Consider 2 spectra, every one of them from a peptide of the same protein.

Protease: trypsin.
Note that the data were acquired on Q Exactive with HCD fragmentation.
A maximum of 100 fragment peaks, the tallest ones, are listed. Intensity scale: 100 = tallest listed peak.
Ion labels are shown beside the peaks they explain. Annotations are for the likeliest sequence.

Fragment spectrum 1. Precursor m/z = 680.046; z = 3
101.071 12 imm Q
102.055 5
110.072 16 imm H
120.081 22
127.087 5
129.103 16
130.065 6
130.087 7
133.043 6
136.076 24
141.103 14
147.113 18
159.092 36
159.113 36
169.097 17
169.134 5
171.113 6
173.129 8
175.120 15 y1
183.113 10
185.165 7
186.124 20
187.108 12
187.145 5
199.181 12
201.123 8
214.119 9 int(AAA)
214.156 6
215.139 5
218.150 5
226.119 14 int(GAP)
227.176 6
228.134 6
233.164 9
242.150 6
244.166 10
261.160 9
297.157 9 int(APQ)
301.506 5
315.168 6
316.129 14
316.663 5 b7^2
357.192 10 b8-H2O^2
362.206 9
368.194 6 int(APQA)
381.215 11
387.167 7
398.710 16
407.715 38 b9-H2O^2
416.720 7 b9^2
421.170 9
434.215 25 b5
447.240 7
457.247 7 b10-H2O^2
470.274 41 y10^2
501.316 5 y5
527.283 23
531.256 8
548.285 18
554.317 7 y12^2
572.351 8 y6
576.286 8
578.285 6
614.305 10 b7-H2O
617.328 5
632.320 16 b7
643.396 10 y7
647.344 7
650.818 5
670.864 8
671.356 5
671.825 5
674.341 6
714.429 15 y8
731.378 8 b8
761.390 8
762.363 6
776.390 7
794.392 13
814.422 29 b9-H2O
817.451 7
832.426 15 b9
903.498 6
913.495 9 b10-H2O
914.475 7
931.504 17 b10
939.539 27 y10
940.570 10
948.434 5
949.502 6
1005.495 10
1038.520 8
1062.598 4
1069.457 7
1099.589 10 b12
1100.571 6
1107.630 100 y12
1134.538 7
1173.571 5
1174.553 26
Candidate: HGAPAPTVTVPAPQAAAAAALR
How sure: very high, 99%

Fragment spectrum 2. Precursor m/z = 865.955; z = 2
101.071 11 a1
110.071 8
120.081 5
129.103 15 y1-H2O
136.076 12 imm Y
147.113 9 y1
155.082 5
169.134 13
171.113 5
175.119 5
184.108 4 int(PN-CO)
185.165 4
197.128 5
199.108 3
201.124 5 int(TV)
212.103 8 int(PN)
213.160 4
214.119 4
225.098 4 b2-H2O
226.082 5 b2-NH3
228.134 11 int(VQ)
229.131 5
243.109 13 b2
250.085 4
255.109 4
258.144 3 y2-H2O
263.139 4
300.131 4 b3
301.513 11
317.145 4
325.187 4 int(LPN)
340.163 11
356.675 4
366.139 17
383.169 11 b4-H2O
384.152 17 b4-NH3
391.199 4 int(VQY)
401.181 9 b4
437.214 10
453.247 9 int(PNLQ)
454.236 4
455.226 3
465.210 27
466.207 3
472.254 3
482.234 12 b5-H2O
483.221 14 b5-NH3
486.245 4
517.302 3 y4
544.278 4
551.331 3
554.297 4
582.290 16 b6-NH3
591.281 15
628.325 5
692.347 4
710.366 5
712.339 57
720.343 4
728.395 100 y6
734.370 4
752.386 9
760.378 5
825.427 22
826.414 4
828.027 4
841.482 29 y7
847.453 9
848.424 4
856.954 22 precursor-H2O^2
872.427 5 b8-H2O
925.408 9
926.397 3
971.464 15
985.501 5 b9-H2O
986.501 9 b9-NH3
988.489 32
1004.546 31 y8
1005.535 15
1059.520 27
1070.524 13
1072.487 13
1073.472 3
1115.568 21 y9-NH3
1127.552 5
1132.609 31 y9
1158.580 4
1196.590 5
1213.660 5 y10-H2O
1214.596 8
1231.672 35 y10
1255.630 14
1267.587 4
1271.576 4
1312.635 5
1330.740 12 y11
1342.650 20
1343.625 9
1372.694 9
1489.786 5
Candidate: QNGTVVQYLPNLQEK
How sure: very high, 99%

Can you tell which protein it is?
Nuclear pore complex protein Nup214 (NUP214, A0A8V1AHN3, Gallus gallus).